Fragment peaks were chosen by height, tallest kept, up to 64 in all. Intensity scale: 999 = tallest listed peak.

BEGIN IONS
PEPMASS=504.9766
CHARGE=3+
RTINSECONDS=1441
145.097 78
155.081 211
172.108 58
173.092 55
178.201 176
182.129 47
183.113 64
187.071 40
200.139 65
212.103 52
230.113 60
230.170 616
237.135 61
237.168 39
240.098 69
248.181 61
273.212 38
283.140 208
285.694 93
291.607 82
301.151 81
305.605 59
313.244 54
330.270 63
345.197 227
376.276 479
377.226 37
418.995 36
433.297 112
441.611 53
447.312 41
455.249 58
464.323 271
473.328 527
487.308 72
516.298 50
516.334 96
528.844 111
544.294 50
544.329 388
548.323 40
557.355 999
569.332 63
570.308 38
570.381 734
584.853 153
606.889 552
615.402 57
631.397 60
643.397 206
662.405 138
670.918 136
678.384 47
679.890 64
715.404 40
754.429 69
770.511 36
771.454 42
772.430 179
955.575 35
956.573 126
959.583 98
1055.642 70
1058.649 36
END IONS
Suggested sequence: ATQVGEK(+229.16)PPK(+229.16), confident
Chemical formula: C62[13C]8H119N15[15N]2O19 | Precursor mass error: +0.2 ppm | Matched intensity: 69% | Cleavages seen: 8 of 9 | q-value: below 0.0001 | Protein match: Vasodilator-stimulated phosphoprotein (Vasp, P70460) | Order taken from the database: A1-T2
Peaks accounted for: a2 at 145.097, b2-H2O at 155.081, b2 at 173.092, internal GE at 187.071, internal TQ-H2O at 212.103, internal TQ at 230.113, cleaved tag at 230.170, y2^2 at 237.168, b3-H2O at 283.140, y3^2 at 285.694, b3 at 301.151, y1 at 376.276, y4^2 at 464.323, y2 at 473.328, internal EK(+229.16) at 487.308, y5^2 at 528.844, internal GEK(+229.16) at 544.329, y6^2 at 557.355, b9^2 at 569.332, y3 at 570.381, y7^2 at 606.889, internal VGEK(+229.16) at 643.397, y8-NH3^2 at 662.405, y8^2 at 670.918

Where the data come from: organism=Mus musculus. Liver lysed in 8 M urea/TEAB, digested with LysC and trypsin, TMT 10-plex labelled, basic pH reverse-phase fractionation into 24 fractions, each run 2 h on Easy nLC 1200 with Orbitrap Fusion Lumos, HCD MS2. The digestion used trypsin. The instrument was Orbitrap Fusion Lumos, and the fragmentation method was HCD.